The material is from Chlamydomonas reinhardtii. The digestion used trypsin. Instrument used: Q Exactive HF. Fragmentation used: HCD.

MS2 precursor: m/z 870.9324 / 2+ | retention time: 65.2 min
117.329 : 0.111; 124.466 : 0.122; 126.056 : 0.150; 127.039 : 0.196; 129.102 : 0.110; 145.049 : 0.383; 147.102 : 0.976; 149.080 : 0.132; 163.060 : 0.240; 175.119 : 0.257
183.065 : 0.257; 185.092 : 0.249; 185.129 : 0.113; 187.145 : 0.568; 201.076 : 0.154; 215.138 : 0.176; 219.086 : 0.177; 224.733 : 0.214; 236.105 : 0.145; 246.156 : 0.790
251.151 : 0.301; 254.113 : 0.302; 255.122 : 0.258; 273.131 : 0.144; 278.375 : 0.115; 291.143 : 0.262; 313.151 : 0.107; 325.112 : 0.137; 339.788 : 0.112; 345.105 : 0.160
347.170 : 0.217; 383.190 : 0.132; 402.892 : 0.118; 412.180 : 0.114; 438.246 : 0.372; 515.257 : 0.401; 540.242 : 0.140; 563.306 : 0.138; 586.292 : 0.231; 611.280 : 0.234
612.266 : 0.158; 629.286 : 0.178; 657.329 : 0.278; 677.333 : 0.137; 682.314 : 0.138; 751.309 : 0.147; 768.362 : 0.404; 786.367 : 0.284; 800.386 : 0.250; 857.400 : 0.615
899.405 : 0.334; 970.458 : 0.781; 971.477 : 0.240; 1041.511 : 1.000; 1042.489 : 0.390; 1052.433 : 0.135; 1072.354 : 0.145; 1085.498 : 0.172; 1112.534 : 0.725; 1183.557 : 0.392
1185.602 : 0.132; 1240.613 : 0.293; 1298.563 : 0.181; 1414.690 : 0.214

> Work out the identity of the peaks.
y1 +R = 175.119, y2 +A = 246.156, y5 +GPD = 515.257, y6 +A = 586.292, y7 +A = 657.329, y8 +E = 786.367, y9 +A = 857.400, y14 = 1240.613, y16 +SS = 1414.690, b8 = 629.286, y8-H2O = 768.362, b7-H2O = 540.242, b8-H2O = 611.280, b9-H2O = 682.314

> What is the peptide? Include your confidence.
AAPSSSGAAALAEAAGPDAR
Estimated confidence: confident, 99%
Could also be: n/a

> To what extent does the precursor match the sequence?
We calculate m/z 870.9292, so the error is +3.7 ppm.

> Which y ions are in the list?
y1, y2, y5, y6, y7, y8, y9, y14 and y16.

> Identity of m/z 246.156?
mz=246.156; ion=y2; description=the last 2 residues (AR), charge 1+

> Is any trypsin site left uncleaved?
Zero missed sites.